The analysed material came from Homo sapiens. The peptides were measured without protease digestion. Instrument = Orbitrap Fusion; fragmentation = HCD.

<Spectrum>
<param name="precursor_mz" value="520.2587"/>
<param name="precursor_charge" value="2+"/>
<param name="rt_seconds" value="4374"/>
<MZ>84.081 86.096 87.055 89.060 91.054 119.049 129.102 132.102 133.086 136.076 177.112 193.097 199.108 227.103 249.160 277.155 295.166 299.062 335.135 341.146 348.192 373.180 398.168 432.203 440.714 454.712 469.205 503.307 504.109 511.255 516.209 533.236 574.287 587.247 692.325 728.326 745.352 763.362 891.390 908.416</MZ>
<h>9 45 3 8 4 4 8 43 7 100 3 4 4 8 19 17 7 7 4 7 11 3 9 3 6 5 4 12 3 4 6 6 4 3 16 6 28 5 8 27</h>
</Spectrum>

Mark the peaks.
132.102 [y1 +L]; 295.166 [y2 +Y]; 692.325 [y6]; 763.362 [y7 +A]; 277.155 [b2 +YL]; 348.192 [b3 +A]; 574.287 [b5 +PE]; 745.352 [b7 +NG]; 908.416 [b8 +Y]; 728.326 [b7-NH3]; 891.390 [b8-NH3]; 249.160 [a2]; 511.255 [parent-H2O^2]; 199.108 [internal PE-CO]; 227.103 [internal PE]; 335.135 [internal NGY]; 341.146 [internal PEN]; 398.168 [internal PENG]; 86.096 [Imm-L/I]; 87.055 [Imm-N]; 136.076 [Imm-Y]

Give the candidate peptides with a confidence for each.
{"YLAPENGYL": "99%"}

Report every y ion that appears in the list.
y1, y2, y6 and y7.

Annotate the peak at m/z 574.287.
The ion b5 gives the peak at m/z 574.287; it corresponds to the first 5 residues (YLAPE), charge 1+.